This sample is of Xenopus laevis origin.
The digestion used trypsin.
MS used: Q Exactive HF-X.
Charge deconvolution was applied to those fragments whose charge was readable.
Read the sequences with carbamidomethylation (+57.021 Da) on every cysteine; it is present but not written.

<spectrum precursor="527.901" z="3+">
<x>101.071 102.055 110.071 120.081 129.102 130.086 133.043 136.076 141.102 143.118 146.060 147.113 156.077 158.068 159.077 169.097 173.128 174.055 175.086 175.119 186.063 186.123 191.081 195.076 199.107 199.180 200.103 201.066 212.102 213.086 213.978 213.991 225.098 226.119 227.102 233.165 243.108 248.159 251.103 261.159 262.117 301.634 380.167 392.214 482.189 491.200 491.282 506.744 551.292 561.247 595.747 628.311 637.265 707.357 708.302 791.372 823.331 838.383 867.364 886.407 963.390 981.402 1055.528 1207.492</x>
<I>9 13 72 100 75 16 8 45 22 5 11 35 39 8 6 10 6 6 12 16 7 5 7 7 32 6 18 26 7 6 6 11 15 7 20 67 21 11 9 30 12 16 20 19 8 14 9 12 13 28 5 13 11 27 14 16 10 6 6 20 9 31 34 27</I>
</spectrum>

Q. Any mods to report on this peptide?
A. No, nothing to report.

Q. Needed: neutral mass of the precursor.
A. 1580.681 Da [(m/z − 1.00728) × 3].

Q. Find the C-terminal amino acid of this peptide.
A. Histidine, H.

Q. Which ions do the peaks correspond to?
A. y1 +H = 156.077 | y2 +S = 243.108 | y3 +H = 380.167 | y5 +EQ = 637.265 | y6 +A = 708.302 | y7 +D = 823.331 | y9 +GT = 981.402 | y9^2+ = 491.200 | y11 +PE = 1207.492 | b2 +IF = 261.159 | y2-H2O = 225.098 | y9-H2O = 963.390 | a2 = 233.165 | int. GT = 159.077 | int. PE-CO = 199.107 | int. NP = 212.102 | int. PE = 227.102 | int. FN = 262.117 | Imm-Q = 101.071 | Imm-E = 102.055 | Imm-H = 110.071 | Imm-F = 120.081

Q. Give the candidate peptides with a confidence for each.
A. IFNPEGTDAEQHSH
Certainty: near certain, 99%

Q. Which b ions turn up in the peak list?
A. b2.

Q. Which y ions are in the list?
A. y1, y2, y3, y5, y6, y7, y9 and y11.